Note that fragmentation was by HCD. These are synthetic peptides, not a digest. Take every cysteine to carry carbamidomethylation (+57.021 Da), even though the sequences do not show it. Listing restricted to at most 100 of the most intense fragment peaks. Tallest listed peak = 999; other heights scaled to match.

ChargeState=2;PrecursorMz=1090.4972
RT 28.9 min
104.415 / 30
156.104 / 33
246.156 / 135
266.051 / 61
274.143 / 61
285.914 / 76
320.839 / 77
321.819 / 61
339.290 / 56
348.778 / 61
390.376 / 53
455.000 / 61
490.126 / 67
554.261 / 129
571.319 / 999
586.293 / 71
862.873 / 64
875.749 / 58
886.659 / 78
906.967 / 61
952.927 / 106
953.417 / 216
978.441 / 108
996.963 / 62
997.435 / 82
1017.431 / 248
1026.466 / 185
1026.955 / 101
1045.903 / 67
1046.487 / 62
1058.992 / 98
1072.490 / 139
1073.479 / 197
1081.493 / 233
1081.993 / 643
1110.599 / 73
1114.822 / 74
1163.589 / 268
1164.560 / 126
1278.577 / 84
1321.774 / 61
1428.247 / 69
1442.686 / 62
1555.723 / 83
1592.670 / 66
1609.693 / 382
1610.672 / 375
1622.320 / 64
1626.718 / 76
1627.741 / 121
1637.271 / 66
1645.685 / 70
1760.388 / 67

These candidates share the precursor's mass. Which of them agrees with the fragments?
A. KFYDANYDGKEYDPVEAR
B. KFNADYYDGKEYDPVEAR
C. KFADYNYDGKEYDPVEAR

The peptide is KFYDANYDGKEYDPVEAR (A). The b and y ion matches total 12 for A, 9 for B and 10 for C.

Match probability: 0.99
Peak identities: 571.319 y5, 1081.993 precursor-NH3++, 1609.693 b13, 1163.589 y10, 1017.431 b8, 1081.493 precursor-H2O++, 1026.466 y17++, 246.156 y2, 554.261 b4, 978.441 y8, 952.927 y16++, 1278.577 y11, 1555.723 y13, 1626.718 y14, 1592.670 b13-NH3, 862.873 y15-NH3++